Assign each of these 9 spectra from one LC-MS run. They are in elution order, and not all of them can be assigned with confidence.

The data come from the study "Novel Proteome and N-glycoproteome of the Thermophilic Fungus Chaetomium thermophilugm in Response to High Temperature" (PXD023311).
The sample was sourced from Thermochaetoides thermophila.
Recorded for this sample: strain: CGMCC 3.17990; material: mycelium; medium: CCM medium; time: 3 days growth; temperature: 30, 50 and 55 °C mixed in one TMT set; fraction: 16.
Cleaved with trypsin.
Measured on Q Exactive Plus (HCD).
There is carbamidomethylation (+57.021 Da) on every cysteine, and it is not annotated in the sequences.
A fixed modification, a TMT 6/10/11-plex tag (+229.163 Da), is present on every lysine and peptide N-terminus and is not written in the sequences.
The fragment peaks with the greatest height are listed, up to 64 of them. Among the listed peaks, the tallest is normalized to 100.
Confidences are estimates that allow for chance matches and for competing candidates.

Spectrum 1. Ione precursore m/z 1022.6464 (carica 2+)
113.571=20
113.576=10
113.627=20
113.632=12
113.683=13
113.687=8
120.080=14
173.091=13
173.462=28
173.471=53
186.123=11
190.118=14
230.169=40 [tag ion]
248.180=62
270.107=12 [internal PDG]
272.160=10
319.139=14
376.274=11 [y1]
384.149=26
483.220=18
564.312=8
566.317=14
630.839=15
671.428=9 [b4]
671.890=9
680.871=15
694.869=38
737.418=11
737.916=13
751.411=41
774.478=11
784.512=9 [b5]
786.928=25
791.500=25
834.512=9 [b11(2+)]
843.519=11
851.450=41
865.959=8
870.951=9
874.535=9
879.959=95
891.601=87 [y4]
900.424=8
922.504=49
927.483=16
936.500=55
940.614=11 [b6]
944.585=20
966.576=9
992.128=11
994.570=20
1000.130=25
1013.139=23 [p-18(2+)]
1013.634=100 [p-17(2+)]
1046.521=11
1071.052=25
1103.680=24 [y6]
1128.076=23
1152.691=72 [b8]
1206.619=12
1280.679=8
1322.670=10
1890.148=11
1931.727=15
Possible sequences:
- INTLIRPDGTKK picked at isotope +1 60%

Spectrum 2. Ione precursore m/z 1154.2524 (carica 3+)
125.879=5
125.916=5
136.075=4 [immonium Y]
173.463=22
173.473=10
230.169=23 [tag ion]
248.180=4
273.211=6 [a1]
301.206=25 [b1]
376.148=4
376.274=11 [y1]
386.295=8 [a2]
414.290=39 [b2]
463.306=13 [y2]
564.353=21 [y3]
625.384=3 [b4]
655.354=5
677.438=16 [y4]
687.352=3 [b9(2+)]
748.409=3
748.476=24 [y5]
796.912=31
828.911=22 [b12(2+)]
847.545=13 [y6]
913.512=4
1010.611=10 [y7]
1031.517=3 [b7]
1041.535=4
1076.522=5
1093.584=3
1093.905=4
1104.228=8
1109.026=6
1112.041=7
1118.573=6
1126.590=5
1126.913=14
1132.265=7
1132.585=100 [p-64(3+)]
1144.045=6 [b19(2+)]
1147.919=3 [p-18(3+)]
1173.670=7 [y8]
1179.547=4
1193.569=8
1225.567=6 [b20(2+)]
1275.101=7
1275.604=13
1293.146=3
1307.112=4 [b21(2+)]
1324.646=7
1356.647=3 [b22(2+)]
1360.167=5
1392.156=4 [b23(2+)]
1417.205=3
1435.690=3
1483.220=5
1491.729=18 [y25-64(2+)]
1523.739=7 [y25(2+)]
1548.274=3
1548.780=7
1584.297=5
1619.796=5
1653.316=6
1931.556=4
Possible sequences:
- ALPNCM(ox)VWRPADGNETSAAYYVALTSK picked at isotope +1 99%
Bonds covered: 14 of 26 | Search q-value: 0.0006 | Protein: Transketolase (CTHT_0066780, G0SGL7) | Position in protein: 491-517 | Taxon: Chaetomium thermophilum

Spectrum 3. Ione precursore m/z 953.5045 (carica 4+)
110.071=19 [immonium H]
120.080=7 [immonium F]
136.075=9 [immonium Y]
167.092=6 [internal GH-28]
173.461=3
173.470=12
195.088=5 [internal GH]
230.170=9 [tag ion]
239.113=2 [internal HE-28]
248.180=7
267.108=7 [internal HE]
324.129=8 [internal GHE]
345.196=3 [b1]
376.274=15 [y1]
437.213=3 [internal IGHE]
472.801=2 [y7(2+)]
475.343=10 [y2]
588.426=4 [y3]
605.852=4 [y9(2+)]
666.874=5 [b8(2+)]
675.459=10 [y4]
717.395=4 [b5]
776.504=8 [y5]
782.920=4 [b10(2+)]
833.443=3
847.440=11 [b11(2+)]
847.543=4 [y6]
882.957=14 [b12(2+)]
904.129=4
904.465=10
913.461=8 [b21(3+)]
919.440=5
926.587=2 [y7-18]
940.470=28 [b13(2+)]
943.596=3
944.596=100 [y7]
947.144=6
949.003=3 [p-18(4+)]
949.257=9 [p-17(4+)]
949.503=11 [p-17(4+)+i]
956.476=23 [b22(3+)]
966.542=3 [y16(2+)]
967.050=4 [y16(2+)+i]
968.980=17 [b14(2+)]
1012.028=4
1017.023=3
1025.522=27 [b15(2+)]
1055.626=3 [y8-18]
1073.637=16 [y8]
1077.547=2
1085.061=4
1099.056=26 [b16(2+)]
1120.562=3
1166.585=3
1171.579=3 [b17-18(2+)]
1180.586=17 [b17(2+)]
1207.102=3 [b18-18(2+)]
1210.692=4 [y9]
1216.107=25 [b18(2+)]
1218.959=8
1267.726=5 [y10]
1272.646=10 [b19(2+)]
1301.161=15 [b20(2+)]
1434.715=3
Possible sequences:
- DTLTGKEETMEAN(deam)GLFYAIGHEPATSLVK 99%
Bonds covered: 22 of 28 | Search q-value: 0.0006 | Protein: thioredoxin-disulfide reductase (NADPH) (CTHT_0059240, G0SD78) | Position in protein: 592-620 | Taxon: Chaetomium thermophilum

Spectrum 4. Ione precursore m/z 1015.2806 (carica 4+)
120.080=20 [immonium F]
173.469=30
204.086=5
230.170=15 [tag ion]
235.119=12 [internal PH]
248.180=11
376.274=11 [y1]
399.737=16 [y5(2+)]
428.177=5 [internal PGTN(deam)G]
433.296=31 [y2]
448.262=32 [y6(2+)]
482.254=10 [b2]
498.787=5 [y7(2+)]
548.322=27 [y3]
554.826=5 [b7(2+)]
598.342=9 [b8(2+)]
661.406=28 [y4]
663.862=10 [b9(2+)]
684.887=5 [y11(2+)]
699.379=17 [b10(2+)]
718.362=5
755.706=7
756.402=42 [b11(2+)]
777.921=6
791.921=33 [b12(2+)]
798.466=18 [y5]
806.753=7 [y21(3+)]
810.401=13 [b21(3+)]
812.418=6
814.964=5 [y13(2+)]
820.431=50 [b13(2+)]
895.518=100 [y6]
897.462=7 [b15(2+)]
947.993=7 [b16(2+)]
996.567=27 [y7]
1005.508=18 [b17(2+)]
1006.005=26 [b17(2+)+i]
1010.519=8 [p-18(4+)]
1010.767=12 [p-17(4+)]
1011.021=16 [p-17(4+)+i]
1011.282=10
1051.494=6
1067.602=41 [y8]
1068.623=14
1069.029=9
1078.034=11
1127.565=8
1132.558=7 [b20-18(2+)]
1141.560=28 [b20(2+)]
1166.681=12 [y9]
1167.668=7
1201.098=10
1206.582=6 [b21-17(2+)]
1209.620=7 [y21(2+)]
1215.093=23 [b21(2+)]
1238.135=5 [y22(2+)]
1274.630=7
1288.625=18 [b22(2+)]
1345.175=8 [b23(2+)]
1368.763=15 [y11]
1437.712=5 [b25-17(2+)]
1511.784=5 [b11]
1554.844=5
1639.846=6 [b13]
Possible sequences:
- HDRPFLLSMANAGPGTN(deam)GSQFFITTVATPHLDGK picked at isotope +1 90%
Bonds covered: 24 of 33 | Protein: peptidylprolyl isomerase (CTHT_0046150, G0S9J9) | Position in protein: 113-146 | Taxon: Chaetomium thermophilum

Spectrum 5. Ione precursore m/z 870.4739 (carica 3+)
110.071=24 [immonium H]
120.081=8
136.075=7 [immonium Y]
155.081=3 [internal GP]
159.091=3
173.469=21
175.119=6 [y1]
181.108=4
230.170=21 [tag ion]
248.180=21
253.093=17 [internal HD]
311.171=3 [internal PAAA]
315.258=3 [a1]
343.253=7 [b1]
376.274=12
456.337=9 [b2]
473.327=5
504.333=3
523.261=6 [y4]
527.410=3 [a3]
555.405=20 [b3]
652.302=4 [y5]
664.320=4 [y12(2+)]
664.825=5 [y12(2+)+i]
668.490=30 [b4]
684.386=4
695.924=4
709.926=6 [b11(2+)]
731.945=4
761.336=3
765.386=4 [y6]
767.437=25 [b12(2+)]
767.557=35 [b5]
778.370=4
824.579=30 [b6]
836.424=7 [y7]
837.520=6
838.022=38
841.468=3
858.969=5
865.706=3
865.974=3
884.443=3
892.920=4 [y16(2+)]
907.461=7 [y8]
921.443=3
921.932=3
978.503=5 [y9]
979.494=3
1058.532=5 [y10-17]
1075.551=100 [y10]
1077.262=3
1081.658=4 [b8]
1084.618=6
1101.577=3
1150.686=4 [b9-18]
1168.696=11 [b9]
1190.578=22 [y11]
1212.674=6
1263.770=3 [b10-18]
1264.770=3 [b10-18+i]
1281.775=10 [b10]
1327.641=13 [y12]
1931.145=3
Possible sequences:
- LLVIVGPCSIHDPAAAIEYANR picked at isotope +1 99%
Bonds covered: 18 of 21 | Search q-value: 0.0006 | Protein: Phospho-2-dehydro-3-deoxyheptonate aldolase (CTHT_0044960, G0S988) | Position in protein: 60-81 | Taxon: Chaetomium thermophilum

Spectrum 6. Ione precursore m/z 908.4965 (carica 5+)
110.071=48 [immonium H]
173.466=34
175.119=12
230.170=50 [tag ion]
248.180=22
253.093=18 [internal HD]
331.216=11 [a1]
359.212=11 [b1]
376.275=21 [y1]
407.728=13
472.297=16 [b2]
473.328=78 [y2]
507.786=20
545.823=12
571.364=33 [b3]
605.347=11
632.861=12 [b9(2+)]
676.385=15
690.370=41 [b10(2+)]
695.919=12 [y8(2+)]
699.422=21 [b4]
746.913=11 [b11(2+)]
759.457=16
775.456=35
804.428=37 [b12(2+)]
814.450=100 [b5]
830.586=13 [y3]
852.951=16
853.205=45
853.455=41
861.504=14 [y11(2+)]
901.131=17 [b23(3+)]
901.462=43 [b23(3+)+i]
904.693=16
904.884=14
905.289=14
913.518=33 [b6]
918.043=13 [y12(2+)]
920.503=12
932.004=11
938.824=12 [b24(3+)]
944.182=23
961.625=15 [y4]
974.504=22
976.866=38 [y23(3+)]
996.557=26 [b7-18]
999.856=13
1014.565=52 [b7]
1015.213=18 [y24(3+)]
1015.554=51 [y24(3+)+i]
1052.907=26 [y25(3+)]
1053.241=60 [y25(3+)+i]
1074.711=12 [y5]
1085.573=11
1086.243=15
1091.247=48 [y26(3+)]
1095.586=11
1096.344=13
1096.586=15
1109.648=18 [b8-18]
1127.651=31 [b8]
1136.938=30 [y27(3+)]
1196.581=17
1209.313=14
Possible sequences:
- EIVQDVTLHDLDVANARPQGGQDIISMMGQLMKPK picked at isotope +3 95%
Bonds covered: 20 of 34 | Protein: RuvB-like helicase (CTHT_0006820, G0RYI5) | Position in protein: 234-268 | Taxon: Chaetomium thermophilum

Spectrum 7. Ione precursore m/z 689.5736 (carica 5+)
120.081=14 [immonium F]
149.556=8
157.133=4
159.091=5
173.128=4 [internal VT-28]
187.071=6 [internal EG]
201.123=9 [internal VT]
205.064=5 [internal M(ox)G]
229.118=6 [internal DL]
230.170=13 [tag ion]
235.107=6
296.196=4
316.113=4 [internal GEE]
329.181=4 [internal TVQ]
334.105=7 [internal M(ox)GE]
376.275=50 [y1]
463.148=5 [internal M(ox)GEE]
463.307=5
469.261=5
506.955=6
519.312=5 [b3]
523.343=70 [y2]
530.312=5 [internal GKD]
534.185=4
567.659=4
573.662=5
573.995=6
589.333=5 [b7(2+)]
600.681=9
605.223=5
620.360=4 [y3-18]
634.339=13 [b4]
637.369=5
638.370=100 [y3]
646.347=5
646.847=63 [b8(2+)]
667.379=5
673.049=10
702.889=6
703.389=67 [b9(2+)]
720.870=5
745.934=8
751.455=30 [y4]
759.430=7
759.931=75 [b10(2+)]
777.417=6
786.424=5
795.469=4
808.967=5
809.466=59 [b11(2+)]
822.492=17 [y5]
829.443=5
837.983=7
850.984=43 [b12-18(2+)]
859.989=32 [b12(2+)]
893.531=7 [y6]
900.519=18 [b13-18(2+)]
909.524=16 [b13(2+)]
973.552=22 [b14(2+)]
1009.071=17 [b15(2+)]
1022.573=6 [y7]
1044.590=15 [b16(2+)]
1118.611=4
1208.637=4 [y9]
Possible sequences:
- AAFDEGKDLLVTVQAAM(ox)GEEAAIDFK picked at isotope +1 99%
Bonds covered: 20 of 25 | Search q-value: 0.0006 | Protein: Eukaryotic translation initiation factor 5A (CTHT_0029800, G0S8G5) | Position in protein: 130-155 | Taxon: Chaetomium thermophilum

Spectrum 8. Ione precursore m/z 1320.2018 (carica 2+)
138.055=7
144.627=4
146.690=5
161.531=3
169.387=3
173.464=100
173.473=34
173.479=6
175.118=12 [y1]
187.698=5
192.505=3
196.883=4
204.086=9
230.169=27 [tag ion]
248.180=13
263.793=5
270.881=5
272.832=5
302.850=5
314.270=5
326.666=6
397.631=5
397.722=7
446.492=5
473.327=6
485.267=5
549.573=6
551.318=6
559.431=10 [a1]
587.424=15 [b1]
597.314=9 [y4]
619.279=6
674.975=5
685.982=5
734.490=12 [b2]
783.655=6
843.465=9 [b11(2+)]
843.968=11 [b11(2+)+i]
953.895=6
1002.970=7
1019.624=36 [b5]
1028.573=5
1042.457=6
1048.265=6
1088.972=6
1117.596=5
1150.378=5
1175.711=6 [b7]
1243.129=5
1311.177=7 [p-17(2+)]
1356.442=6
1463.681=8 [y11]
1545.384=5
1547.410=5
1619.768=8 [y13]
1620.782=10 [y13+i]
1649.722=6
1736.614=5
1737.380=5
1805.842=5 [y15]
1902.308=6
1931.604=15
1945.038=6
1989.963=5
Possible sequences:
- KFVADGVFYAELNEFFQR picked at isotope +1 85%
Bonds covered: 8 of 17 | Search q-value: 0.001 | Protein: 40S ribosomal protein S3 (CTHT_0026360, G0S6I7) | Position in protein: 13-30 | Taxon: Chaetomium thermophilum

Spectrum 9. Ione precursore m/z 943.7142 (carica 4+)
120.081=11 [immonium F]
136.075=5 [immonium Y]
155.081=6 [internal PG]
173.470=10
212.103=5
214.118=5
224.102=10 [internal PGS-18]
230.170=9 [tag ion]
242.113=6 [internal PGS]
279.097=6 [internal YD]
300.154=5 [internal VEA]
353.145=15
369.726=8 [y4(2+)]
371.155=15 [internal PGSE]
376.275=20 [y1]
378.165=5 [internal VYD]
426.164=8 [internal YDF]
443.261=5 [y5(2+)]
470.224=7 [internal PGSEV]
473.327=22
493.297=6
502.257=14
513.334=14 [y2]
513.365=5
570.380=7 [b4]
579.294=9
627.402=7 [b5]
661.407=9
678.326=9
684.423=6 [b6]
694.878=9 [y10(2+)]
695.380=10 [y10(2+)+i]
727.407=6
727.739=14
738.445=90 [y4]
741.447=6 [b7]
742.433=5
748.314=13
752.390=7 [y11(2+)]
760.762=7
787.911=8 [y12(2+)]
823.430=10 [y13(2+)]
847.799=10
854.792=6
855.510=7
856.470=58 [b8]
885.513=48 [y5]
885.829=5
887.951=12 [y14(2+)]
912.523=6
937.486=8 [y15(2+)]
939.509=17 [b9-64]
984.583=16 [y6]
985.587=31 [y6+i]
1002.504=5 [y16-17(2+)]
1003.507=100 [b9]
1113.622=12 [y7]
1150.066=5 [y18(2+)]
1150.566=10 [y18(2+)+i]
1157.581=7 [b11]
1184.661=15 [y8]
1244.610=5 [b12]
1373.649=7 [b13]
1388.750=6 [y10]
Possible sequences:
- LGLGGGGDM(ox)PGSEVYDFVEAADGFAEVFPQHK picked at isotope +1 99%
Bonds covered: 23 of 31 | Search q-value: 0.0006 | Protein: Plasma membrane ATPase (CTHT_0008510, G0S027) | Position in protein: 581-612 | Taxon: Chaetomium thermophilum